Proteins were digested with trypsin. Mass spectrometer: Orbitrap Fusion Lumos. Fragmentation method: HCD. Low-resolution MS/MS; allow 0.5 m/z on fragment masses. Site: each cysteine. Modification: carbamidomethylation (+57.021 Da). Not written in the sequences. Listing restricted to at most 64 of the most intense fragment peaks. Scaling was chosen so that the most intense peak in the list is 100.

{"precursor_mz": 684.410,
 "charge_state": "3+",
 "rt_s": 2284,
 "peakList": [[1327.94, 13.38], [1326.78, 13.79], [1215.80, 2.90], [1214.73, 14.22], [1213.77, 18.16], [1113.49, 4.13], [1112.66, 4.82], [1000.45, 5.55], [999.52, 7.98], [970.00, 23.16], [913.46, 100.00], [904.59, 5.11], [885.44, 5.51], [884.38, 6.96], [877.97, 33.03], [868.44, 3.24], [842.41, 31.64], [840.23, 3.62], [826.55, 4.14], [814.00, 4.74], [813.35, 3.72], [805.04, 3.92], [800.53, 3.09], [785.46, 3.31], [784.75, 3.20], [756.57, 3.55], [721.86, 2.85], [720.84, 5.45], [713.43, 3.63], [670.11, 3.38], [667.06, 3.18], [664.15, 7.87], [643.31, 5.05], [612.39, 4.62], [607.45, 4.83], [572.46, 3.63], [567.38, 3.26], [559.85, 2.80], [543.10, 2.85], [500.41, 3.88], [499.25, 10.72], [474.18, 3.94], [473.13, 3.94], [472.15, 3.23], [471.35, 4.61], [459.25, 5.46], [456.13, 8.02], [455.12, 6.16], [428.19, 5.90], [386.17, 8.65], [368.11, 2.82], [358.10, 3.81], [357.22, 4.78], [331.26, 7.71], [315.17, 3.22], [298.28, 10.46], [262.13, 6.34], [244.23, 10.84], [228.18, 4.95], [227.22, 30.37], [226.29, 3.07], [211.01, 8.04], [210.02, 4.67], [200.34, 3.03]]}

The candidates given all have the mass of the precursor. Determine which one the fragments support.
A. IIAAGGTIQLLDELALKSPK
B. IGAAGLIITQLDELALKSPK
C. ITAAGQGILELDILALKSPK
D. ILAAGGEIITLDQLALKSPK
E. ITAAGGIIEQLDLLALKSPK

D; ILAAGGEIITLDQLALKSPK. Matched fragment ions of the b and y series: 19 for A, 13 for B, 10 for C, 25 for D and 11 for E.

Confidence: 99%
What each peak is:
mz,ion
226.29,y2-H2O
227.22,b2
244.23,y2
298.28,b3
331.26,y3
459.25,y4
572.46,y5
607.45,y11 2+
612.39,b7
664.15,y12 2+
756.57,y7
842.41,y16 2+
877.97,y17 2+
913.46,y18 2+
970.00,y19 2+
1112.66,y10
1113.49,y10 13C
1213.77,y11
1214.73,y11 13C
1326.78,y12
1327.94,y12 13C